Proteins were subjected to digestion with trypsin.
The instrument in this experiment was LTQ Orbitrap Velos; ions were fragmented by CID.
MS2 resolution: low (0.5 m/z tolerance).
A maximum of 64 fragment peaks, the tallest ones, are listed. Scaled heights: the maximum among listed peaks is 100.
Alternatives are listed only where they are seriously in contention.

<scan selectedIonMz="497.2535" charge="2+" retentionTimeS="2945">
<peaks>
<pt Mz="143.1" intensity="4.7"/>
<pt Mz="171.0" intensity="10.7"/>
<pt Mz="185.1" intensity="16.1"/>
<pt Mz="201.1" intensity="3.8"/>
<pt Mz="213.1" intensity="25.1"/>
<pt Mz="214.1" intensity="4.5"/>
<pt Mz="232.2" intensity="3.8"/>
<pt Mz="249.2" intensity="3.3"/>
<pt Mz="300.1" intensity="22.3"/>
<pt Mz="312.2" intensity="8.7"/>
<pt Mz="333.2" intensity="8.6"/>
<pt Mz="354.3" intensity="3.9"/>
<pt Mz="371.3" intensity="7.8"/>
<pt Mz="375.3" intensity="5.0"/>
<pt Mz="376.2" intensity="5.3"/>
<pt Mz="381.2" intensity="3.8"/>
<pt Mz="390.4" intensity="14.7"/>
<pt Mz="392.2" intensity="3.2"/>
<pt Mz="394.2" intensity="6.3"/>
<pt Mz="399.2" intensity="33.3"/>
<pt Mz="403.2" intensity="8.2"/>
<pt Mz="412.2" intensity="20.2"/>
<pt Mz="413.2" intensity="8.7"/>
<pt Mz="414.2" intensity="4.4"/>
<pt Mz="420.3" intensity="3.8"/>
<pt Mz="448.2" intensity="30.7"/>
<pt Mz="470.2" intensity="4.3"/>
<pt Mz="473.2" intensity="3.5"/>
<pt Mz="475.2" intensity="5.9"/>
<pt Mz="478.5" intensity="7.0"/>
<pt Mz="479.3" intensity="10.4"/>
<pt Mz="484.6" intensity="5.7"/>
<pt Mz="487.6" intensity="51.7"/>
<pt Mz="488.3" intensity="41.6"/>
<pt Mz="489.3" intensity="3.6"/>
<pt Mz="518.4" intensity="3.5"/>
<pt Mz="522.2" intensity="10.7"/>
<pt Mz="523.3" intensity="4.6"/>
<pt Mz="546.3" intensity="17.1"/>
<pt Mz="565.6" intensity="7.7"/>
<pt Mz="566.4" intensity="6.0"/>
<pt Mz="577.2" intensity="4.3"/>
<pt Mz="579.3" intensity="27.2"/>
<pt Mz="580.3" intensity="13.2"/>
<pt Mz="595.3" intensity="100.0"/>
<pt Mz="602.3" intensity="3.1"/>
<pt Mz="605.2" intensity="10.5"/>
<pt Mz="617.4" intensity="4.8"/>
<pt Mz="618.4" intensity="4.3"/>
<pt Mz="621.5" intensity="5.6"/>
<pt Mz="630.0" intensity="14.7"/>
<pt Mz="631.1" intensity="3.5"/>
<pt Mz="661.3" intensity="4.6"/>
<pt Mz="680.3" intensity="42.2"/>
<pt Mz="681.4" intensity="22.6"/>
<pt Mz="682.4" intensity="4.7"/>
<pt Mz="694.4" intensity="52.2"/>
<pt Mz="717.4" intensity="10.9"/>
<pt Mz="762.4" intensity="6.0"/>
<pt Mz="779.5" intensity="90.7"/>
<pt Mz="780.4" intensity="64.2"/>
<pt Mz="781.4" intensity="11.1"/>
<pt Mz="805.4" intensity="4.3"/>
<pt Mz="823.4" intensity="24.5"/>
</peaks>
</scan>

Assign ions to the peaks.
143.1 a2 | 171.0 b2 | 232.2 y2 | 300.1 b3 | 333.2 y3 | 381.2 b4-H2O | 399.2 b4 | 403.2 y7-H2O^2+ | 412.2 y7^2+ | 448.2 y4 | 488.3 parent-H2O^2+ | 546.3 b5 | 577.2 y5-H2O | 595.3 y5 | 661.3 b6 | 694.4 y6 | 762.4 b7 | 805.4 y7-H2O | 823.4 y7

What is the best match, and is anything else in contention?
GLEVFDTGR (prob. 0.99)

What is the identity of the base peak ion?
For m/z 595.3, the assignment is y5: the last 5 residues (FDTGR), charge 1+.

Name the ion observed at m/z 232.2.
Ion y2 is the peak at m/z 232.2: the last 2 residues (GR), charge 1+.